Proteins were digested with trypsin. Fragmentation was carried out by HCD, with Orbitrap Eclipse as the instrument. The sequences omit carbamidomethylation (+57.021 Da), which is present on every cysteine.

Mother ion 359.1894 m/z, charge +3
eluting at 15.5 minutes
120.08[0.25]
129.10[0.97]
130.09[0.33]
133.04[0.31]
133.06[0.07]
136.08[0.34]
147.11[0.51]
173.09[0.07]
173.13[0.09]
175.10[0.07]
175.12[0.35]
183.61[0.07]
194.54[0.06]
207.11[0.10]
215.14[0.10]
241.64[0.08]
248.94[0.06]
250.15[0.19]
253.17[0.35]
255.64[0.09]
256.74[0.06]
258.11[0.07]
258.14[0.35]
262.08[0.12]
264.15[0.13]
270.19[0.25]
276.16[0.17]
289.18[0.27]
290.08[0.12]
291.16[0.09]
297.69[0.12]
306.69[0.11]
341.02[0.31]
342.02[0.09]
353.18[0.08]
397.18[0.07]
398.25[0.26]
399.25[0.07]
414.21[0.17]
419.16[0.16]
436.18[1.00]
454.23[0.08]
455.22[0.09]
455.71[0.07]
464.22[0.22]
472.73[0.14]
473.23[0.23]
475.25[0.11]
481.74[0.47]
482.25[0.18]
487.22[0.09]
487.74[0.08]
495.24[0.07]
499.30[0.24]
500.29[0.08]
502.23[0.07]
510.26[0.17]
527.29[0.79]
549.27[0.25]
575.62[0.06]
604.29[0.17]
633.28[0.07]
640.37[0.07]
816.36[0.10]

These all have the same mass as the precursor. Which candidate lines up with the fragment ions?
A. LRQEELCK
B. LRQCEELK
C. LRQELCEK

Which one? C, LRQELCEK.

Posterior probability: 0.99
Marked peaks:
129.10	y1-H2O
130.09	y1-NH3
133.04	imm. C(cam)
147.11	y1
253.17	b2-NH3
255.64	b4-NH3++
258.14	y2-H2O
264.15	b4++
270.19	b2
276.16	y2
353.18	precursor-H2O+++
398.25	b3
414.21	RQE internal
419.16	y3-NH3
436.18	y3
472.73	y7-H2O++
473.23	y7-NH3++
481.74	y7++
499.30	a4
510.26	b4-NH3
527.29	b4
549.27	y4
640.37	b5